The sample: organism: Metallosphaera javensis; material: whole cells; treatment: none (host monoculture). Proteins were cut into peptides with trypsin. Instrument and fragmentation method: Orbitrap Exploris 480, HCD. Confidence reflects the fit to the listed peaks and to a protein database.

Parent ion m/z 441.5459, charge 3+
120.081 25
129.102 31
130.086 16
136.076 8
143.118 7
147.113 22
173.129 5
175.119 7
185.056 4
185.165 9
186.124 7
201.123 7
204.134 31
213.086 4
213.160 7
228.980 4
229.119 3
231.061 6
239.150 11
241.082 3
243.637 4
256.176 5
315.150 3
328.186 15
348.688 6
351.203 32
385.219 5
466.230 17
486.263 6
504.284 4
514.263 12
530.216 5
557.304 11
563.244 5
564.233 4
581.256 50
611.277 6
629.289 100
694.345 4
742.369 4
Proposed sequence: VREEDLDDFGK
Confidence: confident
Elemental formula: C56H87N15O22; Precursor error: +0.7 ppm; Intensity explained: 80%; Bond coverage: 9 of 10; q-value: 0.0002
Explained peaks:
120.081 25 b2-NH3++
129.102 31 y1-H2O
130.086 16 y1-NH3
136.076 8 unknown
143.118 7 unknown
147.113 22 y1
173.129 5 unknown
175.119 7 unknown
185.056 4 unknown
185.165 9 unknown
186.124 7 y2-H2O
201.123 7 int. DL-CO
204.134 31 y2
213.086 4 unknown
213.160 7 unknown
228.980 4 unknown
229.119 3 int. DL
231.061 6 int. DD
239.150 11 b2-NH3
241.082 3 unknown
243.637 4 unknown
256.176 5 b2
315.150 3 b5++
328.186 15 unknown
348.688 6 unknown
351.203 32 y3
385.219 5 b3
466.230 17 y4
486.263 6 unknown
504.284 4 unknown
514.263 12 b4
530.216 5 int. REED
557.304 11 unknown
563.244 5 y5-H2O
564.233 4 y5-NH3
581.256 50 y5
611.277 6 b5-H2O
629.289 100 b5
694.345 4 y6
742.369 4 b6